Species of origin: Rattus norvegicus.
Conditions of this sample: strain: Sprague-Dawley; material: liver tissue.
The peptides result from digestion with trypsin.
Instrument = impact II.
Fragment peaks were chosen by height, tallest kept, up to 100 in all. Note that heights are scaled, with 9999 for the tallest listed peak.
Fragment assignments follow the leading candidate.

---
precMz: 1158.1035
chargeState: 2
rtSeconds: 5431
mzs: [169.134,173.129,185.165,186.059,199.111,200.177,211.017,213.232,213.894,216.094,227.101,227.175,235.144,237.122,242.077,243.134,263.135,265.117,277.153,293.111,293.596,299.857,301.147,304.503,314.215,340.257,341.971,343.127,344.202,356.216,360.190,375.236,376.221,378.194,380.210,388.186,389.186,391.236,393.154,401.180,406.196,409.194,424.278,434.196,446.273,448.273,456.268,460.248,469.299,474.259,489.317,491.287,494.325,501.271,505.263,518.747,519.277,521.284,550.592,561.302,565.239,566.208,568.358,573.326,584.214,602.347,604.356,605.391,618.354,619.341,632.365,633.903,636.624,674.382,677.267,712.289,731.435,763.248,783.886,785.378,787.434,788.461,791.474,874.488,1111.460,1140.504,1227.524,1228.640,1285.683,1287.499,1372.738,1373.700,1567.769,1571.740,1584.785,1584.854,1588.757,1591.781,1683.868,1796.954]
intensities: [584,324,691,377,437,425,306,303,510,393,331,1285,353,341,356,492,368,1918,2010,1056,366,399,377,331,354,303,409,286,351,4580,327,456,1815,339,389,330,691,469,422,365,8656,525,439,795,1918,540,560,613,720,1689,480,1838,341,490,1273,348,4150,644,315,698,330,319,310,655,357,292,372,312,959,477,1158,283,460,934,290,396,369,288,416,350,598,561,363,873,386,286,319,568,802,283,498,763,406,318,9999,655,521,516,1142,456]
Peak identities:
375.236: y3 +SLR
446.273: y4 +A
561.302: y5 +D
674.382: y6 +L
874.488: y8 +SL
1228.640: y11 +PEQ
1285.683: y12 +G
1584.785: y15 +PDS
1683.868: y16 +V
1796.954: y17 +L
227.175: b2 +II
356.216: b3 +E
519.277: b4 +Y
632.365: b5 +L
731.435: b6 +V
1567.769: y15-NH3
783.886: y15-H2O(2+)
501.271: b4-H2O
491.287: a4
376.221: YLV internal
388.186: IEY-H2O internal
406.196: IEY internal
505.263: EYLV internal
Suggested sequence: IIEYLVPDSGPEQSLLDASLR, very strong
Chemical formula: C103H167N25O35
Intensity explained: 54%
Bond coverage: 12 of 20
Protein: Formimidoyltransferase-cyclodeaminase (Ftcd, O88618)
Location: 321-341
Taxon: Rattus norvegicus
Neutral mass: 2314.192 Da
Order not shown by the fragments: P7-S9, P11-Q13, S14-L15, S19-R21